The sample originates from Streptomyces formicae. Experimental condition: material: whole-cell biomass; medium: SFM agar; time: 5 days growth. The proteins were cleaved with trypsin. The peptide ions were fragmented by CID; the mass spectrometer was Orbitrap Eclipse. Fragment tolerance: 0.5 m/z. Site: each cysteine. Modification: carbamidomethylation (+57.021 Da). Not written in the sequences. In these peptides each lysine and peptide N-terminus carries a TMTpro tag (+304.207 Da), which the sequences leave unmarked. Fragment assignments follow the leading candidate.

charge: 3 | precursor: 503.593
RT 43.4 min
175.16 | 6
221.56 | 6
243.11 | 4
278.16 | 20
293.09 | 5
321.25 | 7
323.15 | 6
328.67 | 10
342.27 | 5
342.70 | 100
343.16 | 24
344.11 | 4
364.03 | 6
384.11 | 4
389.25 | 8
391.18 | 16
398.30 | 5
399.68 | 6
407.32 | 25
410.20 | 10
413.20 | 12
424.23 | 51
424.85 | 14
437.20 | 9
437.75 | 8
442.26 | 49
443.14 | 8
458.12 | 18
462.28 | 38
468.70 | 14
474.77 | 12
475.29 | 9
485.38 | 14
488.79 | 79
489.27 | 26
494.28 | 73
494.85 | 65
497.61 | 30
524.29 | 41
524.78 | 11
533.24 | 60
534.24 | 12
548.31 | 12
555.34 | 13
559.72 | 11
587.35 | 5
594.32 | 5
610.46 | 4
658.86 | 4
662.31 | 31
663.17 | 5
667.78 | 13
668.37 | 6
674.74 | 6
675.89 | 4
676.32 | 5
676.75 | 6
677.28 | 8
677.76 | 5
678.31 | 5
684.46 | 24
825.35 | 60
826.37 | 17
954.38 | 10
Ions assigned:
175.16  y1
391.18  y3
462.28  y4
533.24  y5
662.31  y6
825.35  y7
413.20  y7^2
954.38  y8
442.26  b1
555.34  b2
278.16  b2^2
684.46  b3
342.70  b3^2
424.23  b4^2
488.79  b5^2
524.29  b6^2
559.72  b7^2
610.46  b8^2
667.78  b9^2
468.70  y8-H2O^2
658.86  b9-H2O^2
497.61  precursor-H2O^3
443.14  b1 M+1
663.17  y6 M+1
826.37  y7 M+1
Best match: HLEYEAATDR, 99%
Modifications: only the fixed ones
Formula: C59[13C]7H102N16[15N]2O22
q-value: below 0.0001
Neutral mass: 1507.757 Da
Order not shown by the fragments: none